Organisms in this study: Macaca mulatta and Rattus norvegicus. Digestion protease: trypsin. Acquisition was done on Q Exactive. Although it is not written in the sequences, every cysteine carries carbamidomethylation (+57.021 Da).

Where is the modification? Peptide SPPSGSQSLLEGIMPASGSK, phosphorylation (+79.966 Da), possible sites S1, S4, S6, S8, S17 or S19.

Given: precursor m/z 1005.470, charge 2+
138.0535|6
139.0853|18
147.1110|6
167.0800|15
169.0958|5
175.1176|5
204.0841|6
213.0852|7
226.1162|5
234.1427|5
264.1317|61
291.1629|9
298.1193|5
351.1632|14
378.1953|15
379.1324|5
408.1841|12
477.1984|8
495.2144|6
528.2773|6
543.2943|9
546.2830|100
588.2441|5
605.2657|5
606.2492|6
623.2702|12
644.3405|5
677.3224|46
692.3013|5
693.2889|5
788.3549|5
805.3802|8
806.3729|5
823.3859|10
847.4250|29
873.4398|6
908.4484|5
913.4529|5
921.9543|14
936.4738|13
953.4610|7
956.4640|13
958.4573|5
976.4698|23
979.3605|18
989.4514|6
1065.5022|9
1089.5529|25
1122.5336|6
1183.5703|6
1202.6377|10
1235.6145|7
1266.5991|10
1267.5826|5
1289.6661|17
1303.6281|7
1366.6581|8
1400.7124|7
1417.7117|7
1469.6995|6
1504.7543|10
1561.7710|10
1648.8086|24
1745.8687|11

The assignment to S1 agrees with y19++ at 921.9543, y17 at 1648.8086 and y18 at 1745.8687, while the assignment to S4 does not. y19++ at 921.9543, y17 at 1648.8086 and y18 at 1745.8687: consistent with S1, not with S6. The site that agrees with y19++ at 921.9543, y13 at 1289.6661 and y17 at 1648.8086 is S1 and not S8. It is on S1, making the peptide S[Phospho]PPSGSQSLLEGIMPASGSK.

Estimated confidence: 0.99
Fragment matches: 546.2830 (y6), 264.1317 (b3-H3PO4), 677.3224 (y7), 847.4250 (y9), 1089.5529 (y11), 1648.8086 (y17), 976.4698 (y10), 1289.6661 (y13), 167.0800 (b2-H3PO4), 378.1953 (y4), 921.9543 (y19++), 351.1632 (b4-H3PO4), 936.4738 (b10-H3PO4), 956.4640 (precursor-H3PO4++), 623.2702 (b7-H3PO4), 408.1841 (b5-H3PO4), 1745.8687 (y18), 1504.7543 (y15), 1561.7710 (y16), 1202.6377 (y12), 823.3859 (b9-H3PO4), 291.1629 (y3), 1065.5022 (b11-H3PO4), 1366.6581 (b14-H3PO4), 1400.7124 (y14-NH3), 1235.6145 (b13-H3PO4), 1417.7117 (y14), 495.2144 (b6-H3PO4), 1122.5336 (b12-H3PO4), 528.2773 (y6-H2O), 147.1110 (y1), 873.4398 (y18++), 913.4529 (y19-NH3++), 958.4573 (y10-H2O), 169.0958 (PA internal), 234.1427 (y2)